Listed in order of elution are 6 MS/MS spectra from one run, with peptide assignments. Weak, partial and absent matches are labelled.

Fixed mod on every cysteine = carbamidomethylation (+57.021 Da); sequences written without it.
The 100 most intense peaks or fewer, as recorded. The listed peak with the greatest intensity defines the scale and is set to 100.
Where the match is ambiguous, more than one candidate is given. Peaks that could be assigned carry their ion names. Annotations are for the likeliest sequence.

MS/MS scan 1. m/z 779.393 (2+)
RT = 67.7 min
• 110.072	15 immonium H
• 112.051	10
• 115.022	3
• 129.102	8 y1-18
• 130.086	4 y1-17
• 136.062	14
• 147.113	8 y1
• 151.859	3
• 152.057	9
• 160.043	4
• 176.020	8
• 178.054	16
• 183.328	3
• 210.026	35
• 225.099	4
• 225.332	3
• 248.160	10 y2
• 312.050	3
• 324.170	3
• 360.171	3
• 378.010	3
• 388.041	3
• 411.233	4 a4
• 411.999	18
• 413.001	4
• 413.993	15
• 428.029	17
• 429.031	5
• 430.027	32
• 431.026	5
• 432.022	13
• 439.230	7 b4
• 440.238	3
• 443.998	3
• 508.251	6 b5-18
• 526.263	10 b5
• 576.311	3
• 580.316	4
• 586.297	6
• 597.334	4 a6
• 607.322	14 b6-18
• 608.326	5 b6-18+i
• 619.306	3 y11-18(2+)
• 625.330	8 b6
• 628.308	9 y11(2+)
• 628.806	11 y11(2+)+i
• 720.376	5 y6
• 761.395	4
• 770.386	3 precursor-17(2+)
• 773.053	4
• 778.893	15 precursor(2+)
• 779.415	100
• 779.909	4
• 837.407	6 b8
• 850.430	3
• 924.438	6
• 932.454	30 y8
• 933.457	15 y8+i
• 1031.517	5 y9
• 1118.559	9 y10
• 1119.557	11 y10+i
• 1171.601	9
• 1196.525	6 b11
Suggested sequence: STLHSVPDCQAITK as its M+1 isotope [99%]

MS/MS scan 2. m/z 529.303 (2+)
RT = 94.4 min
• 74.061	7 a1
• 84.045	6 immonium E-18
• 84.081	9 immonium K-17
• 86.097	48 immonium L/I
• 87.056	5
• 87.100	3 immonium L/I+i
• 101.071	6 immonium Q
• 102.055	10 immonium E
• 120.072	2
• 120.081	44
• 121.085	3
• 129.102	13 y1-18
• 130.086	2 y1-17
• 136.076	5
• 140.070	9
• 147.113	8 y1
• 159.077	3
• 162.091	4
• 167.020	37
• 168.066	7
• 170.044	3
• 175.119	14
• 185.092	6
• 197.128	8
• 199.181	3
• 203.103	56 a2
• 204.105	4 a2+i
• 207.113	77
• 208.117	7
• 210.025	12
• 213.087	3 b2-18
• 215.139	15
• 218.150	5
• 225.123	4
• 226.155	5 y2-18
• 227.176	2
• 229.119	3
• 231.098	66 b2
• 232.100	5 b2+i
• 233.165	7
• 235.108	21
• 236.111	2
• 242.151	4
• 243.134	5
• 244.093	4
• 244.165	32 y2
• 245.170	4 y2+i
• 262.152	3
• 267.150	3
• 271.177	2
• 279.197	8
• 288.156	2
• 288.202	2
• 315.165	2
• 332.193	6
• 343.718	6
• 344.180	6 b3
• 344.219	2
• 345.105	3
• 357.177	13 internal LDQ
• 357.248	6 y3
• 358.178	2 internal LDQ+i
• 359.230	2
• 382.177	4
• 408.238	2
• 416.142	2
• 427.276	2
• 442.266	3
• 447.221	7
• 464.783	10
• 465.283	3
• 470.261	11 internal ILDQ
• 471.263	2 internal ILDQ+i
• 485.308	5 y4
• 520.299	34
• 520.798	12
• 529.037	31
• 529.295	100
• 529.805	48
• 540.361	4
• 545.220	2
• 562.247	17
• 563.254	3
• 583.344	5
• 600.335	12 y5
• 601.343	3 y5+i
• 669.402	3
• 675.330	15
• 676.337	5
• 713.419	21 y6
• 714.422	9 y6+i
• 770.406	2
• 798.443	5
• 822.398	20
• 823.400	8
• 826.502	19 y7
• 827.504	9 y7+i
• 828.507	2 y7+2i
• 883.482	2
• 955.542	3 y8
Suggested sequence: TEILDQLPK as its M+1 isotope [99%]

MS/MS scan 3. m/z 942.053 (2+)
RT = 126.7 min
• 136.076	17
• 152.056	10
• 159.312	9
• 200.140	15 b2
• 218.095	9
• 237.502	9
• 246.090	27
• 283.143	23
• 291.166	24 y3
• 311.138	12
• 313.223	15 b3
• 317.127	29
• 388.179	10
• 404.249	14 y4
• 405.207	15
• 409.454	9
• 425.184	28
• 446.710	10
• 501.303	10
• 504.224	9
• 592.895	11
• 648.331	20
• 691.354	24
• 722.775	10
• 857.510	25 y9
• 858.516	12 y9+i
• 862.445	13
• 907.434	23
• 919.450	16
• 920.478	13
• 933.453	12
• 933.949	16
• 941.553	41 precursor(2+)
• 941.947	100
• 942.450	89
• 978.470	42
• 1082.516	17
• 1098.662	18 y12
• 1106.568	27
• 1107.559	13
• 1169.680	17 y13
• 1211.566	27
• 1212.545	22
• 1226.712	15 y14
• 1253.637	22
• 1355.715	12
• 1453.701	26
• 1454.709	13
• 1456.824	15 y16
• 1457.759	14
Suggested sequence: AKIITEGAGALPTAAILSGK as its M+1 isotope [90%]

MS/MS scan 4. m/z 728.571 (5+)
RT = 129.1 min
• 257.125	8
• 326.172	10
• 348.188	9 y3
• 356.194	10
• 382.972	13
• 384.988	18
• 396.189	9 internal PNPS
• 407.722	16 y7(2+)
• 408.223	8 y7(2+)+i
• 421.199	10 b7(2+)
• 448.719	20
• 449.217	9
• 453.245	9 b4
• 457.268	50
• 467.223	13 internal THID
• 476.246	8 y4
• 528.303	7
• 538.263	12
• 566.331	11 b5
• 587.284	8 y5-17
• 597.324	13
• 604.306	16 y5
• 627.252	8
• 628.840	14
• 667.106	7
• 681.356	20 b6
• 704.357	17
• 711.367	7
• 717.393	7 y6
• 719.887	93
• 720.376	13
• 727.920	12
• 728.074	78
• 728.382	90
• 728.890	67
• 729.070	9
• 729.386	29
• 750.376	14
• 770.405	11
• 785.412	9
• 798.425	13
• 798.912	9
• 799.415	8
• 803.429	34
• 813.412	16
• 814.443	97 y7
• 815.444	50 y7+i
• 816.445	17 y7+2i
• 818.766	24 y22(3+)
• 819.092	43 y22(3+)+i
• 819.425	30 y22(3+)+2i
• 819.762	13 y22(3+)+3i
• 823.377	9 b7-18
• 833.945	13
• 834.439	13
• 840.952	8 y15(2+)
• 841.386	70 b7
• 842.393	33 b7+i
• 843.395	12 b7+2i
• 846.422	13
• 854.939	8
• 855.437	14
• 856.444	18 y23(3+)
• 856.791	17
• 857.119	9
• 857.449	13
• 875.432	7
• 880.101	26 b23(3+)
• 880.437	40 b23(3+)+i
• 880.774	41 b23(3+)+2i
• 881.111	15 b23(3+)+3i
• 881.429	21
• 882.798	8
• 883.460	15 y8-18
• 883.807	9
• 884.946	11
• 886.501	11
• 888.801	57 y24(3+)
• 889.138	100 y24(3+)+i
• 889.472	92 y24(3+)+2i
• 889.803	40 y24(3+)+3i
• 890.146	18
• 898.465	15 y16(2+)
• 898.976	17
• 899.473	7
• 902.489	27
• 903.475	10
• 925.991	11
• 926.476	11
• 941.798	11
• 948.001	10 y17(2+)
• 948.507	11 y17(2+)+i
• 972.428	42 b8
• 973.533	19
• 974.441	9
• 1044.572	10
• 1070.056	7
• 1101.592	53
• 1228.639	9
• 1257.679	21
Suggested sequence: TITHIDCMPLTTNDKVDTTRLPNPSPIQQSNK as its M+3 isotope [95%]; or TITHIDCMPLTTN[Deamidated]DKVDTTRLPNPSPIQQSNK as its M+2 isotope [5%]

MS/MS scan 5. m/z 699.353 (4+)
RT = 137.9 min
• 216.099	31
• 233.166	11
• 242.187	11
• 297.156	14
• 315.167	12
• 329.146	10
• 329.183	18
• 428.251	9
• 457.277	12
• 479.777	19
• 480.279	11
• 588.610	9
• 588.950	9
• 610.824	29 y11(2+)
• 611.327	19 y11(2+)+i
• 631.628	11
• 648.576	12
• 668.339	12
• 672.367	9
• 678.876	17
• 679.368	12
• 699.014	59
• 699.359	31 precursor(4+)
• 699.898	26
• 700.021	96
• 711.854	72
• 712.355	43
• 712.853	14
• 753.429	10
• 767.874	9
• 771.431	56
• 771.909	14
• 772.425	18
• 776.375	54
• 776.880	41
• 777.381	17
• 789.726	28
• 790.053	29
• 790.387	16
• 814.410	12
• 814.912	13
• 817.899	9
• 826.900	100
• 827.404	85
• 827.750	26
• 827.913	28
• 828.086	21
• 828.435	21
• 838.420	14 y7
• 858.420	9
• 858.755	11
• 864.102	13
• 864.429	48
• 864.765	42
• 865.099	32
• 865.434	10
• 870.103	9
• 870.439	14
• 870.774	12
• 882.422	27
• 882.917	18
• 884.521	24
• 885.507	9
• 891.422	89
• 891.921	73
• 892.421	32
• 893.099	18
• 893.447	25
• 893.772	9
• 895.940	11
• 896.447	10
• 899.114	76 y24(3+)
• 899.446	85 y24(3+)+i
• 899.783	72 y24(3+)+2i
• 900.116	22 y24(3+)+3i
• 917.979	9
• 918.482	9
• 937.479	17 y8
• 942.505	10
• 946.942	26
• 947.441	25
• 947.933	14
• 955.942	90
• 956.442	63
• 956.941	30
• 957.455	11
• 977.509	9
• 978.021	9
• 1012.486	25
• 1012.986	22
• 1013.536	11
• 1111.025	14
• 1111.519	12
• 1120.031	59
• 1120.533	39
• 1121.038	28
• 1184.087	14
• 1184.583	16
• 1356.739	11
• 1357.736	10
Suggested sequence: VDSIQYDPNRSAN[Deamidated]IALVVYADGEKR [25%]; or VDSIQYDPN[Deamidated]RSANIALVVYADGEKR [15%]; or VDSIQ[Deamidated]YDPNRSANIALVVYADGEKR [5%]

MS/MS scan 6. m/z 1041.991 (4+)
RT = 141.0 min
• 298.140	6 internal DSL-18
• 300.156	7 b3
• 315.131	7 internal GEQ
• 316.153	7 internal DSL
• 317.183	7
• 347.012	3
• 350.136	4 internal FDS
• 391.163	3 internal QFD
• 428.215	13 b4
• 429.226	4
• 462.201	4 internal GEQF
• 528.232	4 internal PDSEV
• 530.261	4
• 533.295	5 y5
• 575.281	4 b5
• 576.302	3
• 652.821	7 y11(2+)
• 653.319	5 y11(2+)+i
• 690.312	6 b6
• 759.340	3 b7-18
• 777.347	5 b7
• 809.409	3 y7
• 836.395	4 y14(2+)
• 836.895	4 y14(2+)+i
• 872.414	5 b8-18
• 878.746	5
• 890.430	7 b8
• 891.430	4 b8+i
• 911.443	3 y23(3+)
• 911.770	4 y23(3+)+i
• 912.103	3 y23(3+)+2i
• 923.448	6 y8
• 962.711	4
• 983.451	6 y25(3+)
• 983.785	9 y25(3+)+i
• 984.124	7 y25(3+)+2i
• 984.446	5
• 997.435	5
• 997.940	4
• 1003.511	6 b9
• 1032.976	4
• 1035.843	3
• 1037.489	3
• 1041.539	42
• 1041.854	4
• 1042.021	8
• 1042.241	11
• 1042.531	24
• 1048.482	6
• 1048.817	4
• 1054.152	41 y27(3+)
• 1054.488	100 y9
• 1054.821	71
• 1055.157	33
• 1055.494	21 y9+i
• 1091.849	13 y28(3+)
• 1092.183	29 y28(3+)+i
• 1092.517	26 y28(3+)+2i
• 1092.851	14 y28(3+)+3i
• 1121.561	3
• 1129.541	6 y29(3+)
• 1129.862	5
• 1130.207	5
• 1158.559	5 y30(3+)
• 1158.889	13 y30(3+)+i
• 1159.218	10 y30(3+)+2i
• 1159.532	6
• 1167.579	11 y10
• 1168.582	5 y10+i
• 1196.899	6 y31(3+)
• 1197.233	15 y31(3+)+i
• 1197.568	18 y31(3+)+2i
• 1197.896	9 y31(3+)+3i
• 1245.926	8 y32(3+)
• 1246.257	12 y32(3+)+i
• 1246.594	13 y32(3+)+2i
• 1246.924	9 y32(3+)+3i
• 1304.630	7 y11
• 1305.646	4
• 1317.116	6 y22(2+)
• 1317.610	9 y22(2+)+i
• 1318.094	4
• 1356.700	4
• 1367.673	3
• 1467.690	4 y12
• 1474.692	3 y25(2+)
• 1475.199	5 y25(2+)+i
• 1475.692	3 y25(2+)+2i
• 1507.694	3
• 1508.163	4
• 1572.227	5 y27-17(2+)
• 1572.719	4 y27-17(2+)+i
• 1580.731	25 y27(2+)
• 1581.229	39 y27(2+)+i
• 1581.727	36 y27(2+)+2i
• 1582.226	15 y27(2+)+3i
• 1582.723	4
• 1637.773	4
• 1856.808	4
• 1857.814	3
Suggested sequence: LGEQFDSLLPDSEVPERTEGYEGFYHLMNFEGTVEK as its M+2 isotope [99%]

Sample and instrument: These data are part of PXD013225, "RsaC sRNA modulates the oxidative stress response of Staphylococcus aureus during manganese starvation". The analysed material came from Staphylococcus aureus. The sample: material: cytoplasmic proteins; method: label-free nanoLC-MS/MS. Digestion protease: trypsin.